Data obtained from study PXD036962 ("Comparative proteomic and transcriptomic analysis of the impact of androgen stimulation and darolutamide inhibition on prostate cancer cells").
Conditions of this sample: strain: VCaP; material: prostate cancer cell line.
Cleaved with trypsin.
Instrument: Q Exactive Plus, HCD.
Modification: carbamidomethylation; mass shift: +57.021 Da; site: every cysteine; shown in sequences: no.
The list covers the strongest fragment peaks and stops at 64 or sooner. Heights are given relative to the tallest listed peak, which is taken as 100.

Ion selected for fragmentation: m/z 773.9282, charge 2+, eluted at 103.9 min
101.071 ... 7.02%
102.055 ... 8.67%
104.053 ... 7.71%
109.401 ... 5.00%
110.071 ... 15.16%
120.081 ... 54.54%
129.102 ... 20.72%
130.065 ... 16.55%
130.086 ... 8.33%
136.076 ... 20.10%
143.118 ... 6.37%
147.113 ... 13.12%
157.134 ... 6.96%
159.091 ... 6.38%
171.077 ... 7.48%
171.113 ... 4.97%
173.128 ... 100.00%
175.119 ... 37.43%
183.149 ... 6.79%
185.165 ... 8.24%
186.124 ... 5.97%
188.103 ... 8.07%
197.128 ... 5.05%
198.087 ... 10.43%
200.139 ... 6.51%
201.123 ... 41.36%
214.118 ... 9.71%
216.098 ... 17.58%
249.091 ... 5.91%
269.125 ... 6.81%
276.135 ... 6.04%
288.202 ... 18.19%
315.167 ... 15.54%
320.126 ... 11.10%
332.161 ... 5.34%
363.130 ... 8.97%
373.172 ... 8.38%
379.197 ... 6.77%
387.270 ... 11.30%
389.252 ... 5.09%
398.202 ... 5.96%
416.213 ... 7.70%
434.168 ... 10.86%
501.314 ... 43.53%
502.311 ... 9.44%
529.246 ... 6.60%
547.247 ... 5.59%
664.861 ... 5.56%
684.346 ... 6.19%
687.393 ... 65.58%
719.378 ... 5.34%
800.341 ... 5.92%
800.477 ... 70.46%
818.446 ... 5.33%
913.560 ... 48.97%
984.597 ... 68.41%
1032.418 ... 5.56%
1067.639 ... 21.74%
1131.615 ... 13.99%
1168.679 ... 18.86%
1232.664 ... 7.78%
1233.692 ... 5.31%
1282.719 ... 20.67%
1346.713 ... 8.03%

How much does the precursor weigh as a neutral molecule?
1545.842 Da; that is (m/z − 1.00728) times 2.

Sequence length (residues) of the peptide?
Its length is 13 residues.

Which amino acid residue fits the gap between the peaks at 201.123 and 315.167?
The separation is 114.044, consistent with asparagine (N) at residue mass 114.043.

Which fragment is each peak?
175.119: y1
288.202: y2
387.270: y3
501.314: y4
687.393: y5
800.477: y6
913.560: y7
984.597: y8
1346.713: y11
201.123: b2
315.167: b3
416.213: b4
1067.639: y9-CH4SO
1168.679: y10-CH4SO
1282.719: y11-CH4SO
664.861: y11-H2O^2
398.202: b4-H2O
173.128: a2
186.124: int(VN-CO)
188.103: int(NT-CO)
198.087: int(NT-H2O)
214.118: int(VN)
216.098: int(NT)
249.091: int(TM[+15.9949])
320.126: int(TM[+15.9949]A)
332.161: int(M[+15.9949]AL)
363.130: int(NTM[+15.9949])
434.168: int(NTM[+15.9949]A)
104.053: imm. M
159.091: imm. W

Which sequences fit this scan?
TVNTM[+15.9949]ALLWNVLR
Assignment confidence: very strong
Other possibilities: none

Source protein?
Protein DOP1B (DOP1B, Q9Y3R5), residues 1627 to 1639.